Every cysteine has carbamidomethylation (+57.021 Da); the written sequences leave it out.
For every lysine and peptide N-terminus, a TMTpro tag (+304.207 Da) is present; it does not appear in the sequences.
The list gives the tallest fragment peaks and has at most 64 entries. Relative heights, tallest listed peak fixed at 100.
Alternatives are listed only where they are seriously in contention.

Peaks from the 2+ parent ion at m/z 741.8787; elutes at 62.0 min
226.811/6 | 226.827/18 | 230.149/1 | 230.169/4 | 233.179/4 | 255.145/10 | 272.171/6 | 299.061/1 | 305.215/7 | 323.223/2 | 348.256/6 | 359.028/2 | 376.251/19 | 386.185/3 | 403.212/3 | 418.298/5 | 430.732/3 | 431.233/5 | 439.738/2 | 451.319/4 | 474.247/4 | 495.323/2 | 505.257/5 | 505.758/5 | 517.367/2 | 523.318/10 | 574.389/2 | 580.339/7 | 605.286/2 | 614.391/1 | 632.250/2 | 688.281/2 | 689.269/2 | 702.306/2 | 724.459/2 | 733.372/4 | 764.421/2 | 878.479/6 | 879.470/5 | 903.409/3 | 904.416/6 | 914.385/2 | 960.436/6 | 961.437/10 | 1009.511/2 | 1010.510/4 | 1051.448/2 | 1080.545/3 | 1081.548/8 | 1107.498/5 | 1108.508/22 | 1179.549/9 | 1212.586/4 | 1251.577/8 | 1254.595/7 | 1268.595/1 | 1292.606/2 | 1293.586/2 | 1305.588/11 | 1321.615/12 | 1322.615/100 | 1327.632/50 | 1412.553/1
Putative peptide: AFGPSNMAMPR (near certain, 99%)
Molecular formula: C58[13C]7H104N16[15N]2O17S2
Theoretical neutral mass: 1481.7444 Da
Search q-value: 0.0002
Source protein: Uncharacterized protein (Bd1319, Q6MND9)
Location: 68-78
Ions assigned: 376.251 = b1+, 255.145 = y2-NH3+, 523.318 = b2+, 580.339 = b3+, 305.215 = tag ion, 878.479 = b6+, 272.171 = y2+, 960.436 = y9+, 348.256 = a1+, 1107.498 = y10+, 474.247 = y4+, 733.372 = prec-NH3++, 1080.545 = b8+, 386.185 = y3-NH3+, 403.212 = y3+, 903.409 = y8+, 702.306 = y6-NH3+, 605.286 = y5+, 1009.511 = b7+, 764.421 = b5+, 632.250 = internal PSNMAM, 495.323 = a2+

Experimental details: Sampled organism(s): Bdellovibrio bacteriovorus HD100. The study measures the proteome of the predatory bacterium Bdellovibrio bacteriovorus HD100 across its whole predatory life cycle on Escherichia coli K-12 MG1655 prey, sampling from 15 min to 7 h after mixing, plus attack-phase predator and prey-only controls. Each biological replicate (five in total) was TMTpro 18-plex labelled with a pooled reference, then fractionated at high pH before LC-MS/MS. Recorded for this sample: strain: HD100 and K-12 MG1655; material: cell pellet; genotype: wild type; medium: Ca/HEPES buffer. For digestion, trypsin was used. The peptides were measured on Orbitrap Fusion Lumos.